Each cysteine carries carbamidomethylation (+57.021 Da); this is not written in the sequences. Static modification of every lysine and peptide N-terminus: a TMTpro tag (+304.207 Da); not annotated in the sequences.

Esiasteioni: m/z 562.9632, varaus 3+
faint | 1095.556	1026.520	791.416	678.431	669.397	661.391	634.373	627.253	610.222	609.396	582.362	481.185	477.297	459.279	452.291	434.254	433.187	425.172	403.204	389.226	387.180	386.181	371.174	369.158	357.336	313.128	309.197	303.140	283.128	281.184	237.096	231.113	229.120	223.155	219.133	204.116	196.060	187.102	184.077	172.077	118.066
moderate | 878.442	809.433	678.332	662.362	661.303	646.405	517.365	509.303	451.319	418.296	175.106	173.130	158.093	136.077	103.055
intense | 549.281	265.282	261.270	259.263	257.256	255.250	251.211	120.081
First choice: EDIFSLQFNNR
Probability: 0.99
Mods: only the fixed ones
Calculated mass: 1685.8698 Da
Share of listed intensity explained: 30%
Bond coverage: 7 of 10
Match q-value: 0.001
Organism: Cricetulus griseus
Precursor neutral mass: 1685.868 Da
Residues the ladder does not order: Q7-F8, N9-R11
Peak labels: 120.08 immonium F | 549.28 b2+ | 662.36 b3+ | 678.33 y5+ | 878.44 y7+ | 158.09 y1-NH3+ | 809.43 b4+ | 661.30 y5-NH3+ | 634.37 a3+ | 791.42 y6+ | 434.25 b1+ | 403.20 y3+ | 386.18 y3-NH3+

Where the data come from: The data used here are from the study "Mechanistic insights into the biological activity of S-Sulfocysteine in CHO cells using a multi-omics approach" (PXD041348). Derived from Cricetulus griseus. Experimental condition: run type: fraction series; strain: CHO-K1 GS; material: cells; extract: tryptic peptides, high pH reversed-phase fraction; fraction: fraction 3. Protein cleavage by trypsin. Data acquired on timsTOF Pro.